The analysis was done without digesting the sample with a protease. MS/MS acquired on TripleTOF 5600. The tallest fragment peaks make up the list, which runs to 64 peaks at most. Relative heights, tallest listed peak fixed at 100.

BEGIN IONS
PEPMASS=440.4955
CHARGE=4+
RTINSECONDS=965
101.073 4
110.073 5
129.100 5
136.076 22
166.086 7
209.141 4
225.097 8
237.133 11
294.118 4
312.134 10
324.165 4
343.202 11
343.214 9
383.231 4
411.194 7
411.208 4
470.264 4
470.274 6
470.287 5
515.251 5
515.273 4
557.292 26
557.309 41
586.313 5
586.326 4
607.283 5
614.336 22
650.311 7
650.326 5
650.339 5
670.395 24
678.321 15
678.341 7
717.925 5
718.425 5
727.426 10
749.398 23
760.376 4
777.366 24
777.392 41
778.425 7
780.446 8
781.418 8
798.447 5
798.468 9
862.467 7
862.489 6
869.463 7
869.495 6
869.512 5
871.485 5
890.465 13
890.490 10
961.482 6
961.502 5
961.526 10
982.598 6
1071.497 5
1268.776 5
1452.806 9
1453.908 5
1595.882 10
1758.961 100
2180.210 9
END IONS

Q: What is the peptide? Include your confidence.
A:
* YGTREAVIAQISSHVK (prob. 99%)

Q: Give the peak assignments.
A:
1758.961	precursor
777.392	b7
557.309	y5
670.395	y6
749.398	a7
136.076	Imm-Y
678.321	b6
890.465	b8
312.134	SSH internal
1595.882	y15
781.418	y7-NH3
780.446	y7-H2O
411.194	SSHV internal
869.495	y8
862.489	a8
470.274	y4
982.598	y9
961.502	b9
607.283	b5
650.326	a6
798.447	y7
110.073	Imm-H
129.100	y1-H2O
294.118	SSH-H2O internal
324.165	SHV internal
760.376	b7-NH3
101.073	Imm-Q
383.231	y3

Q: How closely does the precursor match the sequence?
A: Referenced to the computed m/z of 440.4929, the error is +5.9 ppm.

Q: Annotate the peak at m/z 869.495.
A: m/z 869.495: y8, the last 8 residues (AQISSHVK), charge 1+.